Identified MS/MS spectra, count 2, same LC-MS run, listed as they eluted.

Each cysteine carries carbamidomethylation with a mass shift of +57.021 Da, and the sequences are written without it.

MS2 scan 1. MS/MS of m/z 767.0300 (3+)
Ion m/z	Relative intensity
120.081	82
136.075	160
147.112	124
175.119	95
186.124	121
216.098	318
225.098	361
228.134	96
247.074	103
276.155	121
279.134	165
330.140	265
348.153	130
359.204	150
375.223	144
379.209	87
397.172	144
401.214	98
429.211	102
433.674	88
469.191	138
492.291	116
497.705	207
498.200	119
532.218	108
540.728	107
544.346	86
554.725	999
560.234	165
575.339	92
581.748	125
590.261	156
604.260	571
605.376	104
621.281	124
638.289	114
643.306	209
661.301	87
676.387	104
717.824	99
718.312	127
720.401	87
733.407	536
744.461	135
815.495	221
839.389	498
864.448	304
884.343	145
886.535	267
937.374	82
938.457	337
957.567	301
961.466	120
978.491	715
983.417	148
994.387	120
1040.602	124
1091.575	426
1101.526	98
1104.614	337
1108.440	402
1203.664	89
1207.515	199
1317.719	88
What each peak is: 147.11 -> y1, 276.16 -> y2, 375.22 -> y3, 575.34 -> y5, 676.39 -> y6, 733.41 -> y7, 864.45 -> y8, 978.49 -> y9, 1091.58 -> y10, 225.10 -> b2, 433.67 -> b7^2, 937.37 -> b8, 469.19 -> b8^2, 497.71 -> b9^2, 1108.44 -> b10, 554.73 -> b10^2, 1207.52 -> b11, 604.26 -> b11^2, 717.82 -> b13^2, 961.47 -> y9-NH3, 228.13 -> int. LN, 136.08 -> immonium Y
Peptide call: SHPHYDEAGNVLNMGTSIVEK as its M+1 isotope 0.90
Theoretical neutral mass: 2297.0746 Da
Residues whose order the peaks leave open: S1-H2, P3-E7, S17-I18

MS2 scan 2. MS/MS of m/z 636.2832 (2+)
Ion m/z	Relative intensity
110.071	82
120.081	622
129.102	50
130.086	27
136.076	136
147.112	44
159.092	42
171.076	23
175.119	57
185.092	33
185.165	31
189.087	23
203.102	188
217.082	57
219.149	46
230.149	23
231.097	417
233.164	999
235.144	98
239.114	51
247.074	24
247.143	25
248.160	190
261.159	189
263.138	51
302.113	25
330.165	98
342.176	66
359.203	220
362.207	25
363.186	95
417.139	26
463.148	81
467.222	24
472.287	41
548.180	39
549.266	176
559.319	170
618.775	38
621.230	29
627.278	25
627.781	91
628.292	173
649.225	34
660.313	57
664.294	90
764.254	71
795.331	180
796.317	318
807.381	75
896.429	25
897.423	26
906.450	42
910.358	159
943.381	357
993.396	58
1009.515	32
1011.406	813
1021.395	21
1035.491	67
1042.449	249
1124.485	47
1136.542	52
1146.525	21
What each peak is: 147.11 -> y1, 248.16 -> y2, 363.19 -> y3, 549.27 -> y4, 664.29 -> y5, 795.33 -> y6, 910.36 -> y7, 1011.41 -> y8, 1124.49 -> y9, 261.16 -> b2, 362.21 -> b3, 129.10 -> y1-H2O, 130.09 -> y1-NH3, 230.15 -> y2-H2O, 993.40 -> y8-H2O, 233.16 -> a2, 627.28 -> precursor-H2O^2, 189.09 -> int. TD-CO, 217.08 -> int. TD, 247.07 -> int. DM, 302.11 -> int. DW, 330.17 -> int. ITD, 417.14 -> int. DWD, 463.15 -> int. TDMD, 548.18 -> int. DMDW, 120.08 -> immonium F, 159.09 -> immonium W
Peptide call: FITDMDWDTK 0.99
Theoretical neutral mass: 1270.5540 Da
Residues whose order the peaks leave open: none

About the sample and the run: The sample is from Homo sapiens. Note that fragmentation was by HCD.